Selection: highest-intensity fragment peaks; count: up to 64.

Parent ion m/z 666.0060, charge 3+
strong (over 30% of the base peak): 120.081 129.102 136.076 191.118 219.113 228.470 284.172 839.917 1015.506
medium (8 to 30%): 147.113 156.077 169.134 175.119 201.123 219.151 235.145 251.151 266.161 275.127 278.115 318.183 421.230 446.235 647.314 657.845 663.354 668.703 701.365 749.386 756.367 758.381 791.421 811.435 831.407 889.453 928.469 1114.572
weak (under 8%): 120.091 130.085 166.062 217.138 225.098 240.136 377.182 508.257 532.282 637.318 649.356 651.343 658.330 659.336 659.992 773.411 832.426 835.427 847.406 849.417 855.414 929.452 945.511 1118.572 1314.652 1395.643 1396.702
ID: AFVYNSSLVSHQEIHHK
Confidence: confident, 99%
Elemental formula: C90H134N26O26
Mass error: -0.0 ppm
Matched intensity: 72%
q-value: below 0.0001
Measured neutral mass: 1994.996 Da
Assignments: 120.081 is imm F | 129.102 is y1-18 | 130.085 is y1-17 | 136.076 is imm Y | 147.113 is y1 | 191.118 is a2 | 201.123 is internal SL | 219.113 is b2 | 225.098 is internal SH | 251.151 is internal IH | 266.161 is y2-18 | 275.127 is internal HH | 278.115 is internal YN | 284.172 is y2 | 318.183 is b3 | 377.182 is internal VYN | 421.230 is y3 | 508.257 is y8(2+) | 657.845 is y11(2+) | 658.330 is b12-18(2+) | 663.354 is y5 | 701.365 is y12(2+) | 749.386 is y13-18(2+) | 758.381 is y13(2+) | 773.411 is y6-18 | 791.421 is y6 | 831.407 is y14-17(2+) | 839.917 is y14(2+) | 889.453 is y15(2+) | 928.469 is y7 | 1015.506 is y8 | 1114.572 is y9

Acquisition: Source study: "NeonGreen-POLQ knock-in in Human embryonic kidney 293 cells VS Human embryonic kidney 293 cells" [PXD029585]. Taxonomy: Homo sapiens. The sample: strain: HEK-293T; material: nuclear extract; extract: mNeonGreen-Trap immunoprecipitation. Proteins were digested with trypsin. Setup: Orbitrap Exploris 480, HCD.